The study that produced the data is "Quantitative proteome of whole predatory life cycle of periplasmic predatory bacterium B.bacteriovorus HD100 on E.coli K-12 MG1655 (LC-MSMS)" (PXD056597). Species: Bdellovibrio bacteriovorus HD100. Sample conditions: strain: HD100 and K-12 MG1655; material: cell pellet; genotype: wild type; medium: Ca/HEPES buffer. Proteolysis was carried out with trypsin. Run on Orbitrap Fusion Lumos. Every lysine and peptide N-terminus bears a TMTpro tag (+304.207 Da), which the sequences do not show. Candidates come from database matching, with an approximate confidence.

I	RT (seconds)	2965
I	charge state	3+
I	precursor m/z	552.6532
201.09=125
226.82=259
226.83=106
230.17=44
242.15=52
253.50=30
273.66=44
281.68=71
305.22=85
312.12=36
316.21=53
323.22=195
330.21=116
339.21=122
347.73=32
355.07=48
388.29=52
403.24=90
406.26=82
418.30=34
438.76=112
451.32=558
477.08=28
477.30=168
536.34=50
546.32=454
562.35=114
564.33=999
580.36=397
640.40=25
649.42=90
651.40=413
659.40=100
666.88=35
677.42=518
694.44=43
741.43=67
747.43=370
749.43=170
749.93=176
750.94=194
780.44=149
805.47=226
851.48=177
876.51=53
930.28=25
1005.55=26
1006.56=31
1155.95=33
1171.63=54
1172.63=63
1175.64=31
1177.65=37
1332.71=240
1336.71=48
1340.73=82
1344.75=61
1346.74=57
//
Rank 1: TASLQAEAEK
Confidence in the match: 0.99
Molecular formula: C59[13C]14H124N14[15N]4O24
Precursor mass error: -0.6 ppm
Intensity explained: 60%
Backbone bonds with an ion: 9 of 9
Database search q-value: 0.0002
Protein match: FHA domain-containing protein (Bd0474, Q6MQJ2)
Order not shown by the fragments: none
Peak labels:
- 451.32: y1
- 580.36: y2
- 651.40: y3
- 780.44: y4
- 851.48: y5
- 406.26: b1
- 477.30: b2
- 564.33: b3
- 677.42: b4
- 805.47: b5
- 876.51: b6
- 1005.55: b7
- 562.35: y2-18
- 281.68: y2-18^2
- 546.32: b3-18
- 659.40: b4-18
- 536.34: a3
- 649.42: a4
- 201.09: internal-AE
- 242.15: internal-LQ
- 305.22: intact tag